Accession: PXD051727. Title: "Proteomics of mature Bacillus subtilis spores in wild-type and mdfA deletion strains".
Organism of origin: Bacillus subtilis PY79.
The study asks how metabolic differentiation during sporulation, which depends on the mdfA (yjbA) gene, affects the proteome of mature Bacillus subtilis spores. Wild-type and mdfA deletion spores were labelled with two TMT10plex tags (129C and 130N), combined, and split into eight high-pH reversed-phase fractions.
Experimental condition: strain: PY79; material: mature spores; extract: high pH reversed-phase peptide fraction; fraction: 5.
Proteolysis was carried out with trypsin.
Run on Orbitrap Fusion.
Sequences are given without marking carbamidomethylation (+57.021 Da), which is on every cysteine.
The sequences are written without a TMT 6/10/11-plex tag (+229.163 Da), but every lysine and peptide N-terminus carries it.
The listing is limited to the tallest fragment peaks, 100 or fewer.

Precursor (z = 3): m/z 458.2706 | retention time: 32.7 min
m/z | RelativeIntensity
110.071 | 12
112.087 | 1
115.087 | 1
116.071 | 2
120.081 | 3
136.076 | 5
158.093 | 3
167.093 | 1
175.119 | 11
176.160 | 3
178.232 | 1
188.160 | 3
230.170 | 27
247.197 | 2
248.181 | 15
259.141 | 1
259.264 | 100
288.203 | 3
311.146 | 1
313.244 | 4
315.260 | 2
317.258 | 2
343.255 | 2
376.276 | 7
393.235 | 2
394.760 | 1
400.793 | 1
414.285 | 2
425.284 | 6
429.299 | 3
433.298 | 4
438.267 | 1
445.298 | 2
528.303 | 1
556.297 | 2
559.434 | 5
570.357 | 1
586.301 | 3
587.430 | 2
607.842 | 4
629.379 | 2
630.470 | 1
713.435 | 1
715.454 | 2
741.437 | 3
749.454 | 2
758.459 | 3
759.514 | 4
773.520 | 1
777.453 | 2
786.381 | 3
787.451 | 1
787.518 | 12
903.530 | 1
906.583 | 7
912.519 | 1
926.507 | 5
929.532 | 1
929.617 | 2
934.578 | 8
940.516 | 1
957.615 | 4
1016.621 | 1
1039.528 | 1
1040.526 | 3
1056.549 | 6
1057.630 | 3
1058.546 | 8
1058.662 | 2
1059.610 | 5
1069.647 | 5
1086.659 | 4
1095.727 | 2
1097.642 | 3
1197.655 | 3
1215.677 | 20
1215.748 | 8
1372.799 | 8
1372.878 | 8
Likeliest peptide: KAEFYTR (prob. 99%)
Modified residues: only the fixed ones | Theoretical neutral mass: 1371.7916 Da | Precursor mass error: -1.2 ppm | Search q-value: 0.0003 | Protein: Putative lipoprotein YerB (yerB, O34968) | Position in protein: 223-229 | Precursor neutral mass: 1371.790 Da | Residues the ladder does not order: A2-E3
Assigned peaks:
112.087 imm. R-NH3
120.081 imm. F
136.076 imm. Y
158.093 y1-NH3
175.119 y1
230.170 tag ion
259.141 y2-NH3
559.434 a1
586.301 y4
587.430 b1
630.470 a2
759.514 a3
786.381 y6
906.583 a4
934.578 b4
1069.647 a5
1097.642 b5
1372.799 precursor